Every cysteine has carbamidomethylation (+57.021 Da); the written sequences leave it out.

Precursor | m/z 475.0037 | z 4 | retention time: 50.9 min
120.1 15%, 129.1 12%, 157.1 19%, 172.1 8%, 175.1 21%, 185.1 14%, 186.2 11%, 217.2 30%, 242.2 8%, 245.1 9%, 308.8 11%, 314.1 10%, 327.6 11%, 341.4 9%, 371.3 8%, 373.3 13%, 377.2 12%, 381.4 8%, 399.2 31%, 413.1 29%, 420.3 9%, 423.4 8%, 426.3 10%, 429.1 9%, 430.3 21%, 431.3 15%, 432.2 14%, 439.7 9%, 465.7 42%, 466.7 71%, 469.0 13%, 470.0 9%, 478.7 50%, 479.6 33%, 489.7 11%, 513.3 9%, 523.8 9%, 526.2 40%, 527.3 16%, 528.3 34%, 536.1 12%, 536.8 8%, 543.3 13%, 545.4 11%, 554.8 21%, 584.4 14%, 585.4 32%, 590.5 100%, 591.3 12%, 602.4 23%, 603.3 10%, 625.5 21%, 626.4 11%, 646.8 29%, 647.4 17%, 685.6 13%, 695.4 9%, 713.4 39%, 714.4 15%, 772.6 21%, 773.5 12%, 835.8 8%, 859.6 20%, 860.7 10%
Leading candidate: RIEEGQIDPSFVITHR [almost certain]
PTMs: none
Precursor mass error: +0.2 ppm
Explained intensity: 39%
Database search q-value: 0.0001
Precursor neutral mass: 1895.986 Da
Residues the ladder does not order: R1-E3, I7-D8, T14-H15
Labelled peaks: Imm-F (120.1) | a1 (129.1) | y1 (175.1) | a2 (242.2) | a3 (371.3) | b3 (399.2) | y3 (413.1) | y8²⁺ (478.7) | y4 (526.2) | y4 13C (527.3) | b4 (528.3) | b5 (585.4) | y5 (625.5) | y5 13C (626.4) | y12²⁺ (685.6) | b6-H2O (695.4) | b6 (713.4) | b6 13C (714.4) | y6 (772.6) | y6 13C (773.5) | y7 (859.6) | y7 13C (860.7)

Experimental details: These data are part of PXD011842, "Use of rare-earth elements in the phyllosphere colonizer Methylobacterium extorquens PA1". The sample originates from Methylorubrum extorquens PA1. Experimental condition: strain: PA1; material: bacterial cells; setting: in planta (Arabidopsis thaliana phyllosphere). Digested with trypsin. The mass spectrometer used was Orbitrap Fusion, with HCD as the fragmentation method. Fragment masses are of low resolution, good to about 0.5 m/z.